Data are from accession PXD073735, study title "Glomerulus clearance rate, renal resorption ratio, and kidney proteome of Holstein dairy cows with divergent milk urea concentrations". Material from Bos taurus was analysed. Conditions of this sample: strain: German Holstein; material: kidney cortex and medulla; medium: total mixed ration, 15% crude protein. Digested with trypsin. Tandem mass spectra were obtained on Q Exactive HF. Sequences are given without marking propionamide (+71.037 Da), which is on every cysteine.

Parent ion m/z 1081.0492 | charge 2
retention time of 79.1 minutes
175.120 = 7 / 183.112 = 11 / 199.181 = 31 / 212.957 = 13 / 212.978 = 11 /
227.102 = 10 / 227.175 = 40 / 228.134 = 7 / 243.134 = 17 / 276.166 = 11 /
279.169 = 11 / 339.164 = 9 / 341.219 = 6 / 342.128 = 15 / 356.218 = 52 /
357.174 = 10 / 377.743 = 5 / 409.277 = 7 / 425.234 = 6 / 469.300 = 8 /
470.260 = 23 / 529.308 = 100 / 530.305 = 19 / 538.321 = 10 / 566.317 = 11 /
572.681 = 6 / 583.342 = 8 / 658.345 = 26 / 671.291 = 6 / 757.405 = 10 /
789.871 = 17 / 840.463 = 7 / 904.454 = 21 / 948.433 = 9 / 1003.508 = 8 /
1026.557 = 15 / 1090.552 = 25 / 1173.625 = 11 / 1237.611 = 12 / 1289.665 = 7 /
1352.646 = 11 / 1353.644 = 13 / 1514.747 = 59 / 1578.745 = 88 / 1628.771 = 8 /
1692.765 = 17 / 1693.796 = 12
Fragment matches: [(175.120, "y(1) +R"), (276.166, "y(2) +T"), (529.308, "y(5) +PGV"), (658.345, "y(6) +E"), (904.454, "y(8) +M[Oxidation]V"), (1003.508, "y(9) +V"), (1090.552, "y(10) +S"), (1237.611, "y(11) +F"), (1352.646, "y(12) +D"), (1578.745, "y(14) +PE"), (789.871, "y(14) 2+"), (1692.765, "y(15) +N"), (227.175, "b(2) +IL"), (356.218, "b(3) +E"), (469.300, "b(4) +L"), (583.342, "b(5) +N"), (1026.557, "y(10)-CH4SO"), (1173.625, "y(11)-CH4SO"), (1514.747, "y(14)-CH4SO"), (566.317, "b(5)-NH3"), (199.181, "a(2)"), (227.102, "internal PE"), (228.134, "internal LN"), (243.134, "internal LE"), (339.164, "internal ELN-H2O"), (342.128, "internal PED"), (357.174, "internal ELN"), (470.260, "internal LELN"), (1353.644, "y(12) M+1")]
Match: ILELNPEDFSVM[Oxidation]VEPGVTR (secure)
Theoretical neutral mass: 2160.0773 Da
Intensity explained: 81%
Backbone bonds with an ion: 13 of 18
Observed mass: 2160.084 Da
Stretches of unproven order: P6-E7, M12-V13, P15-V17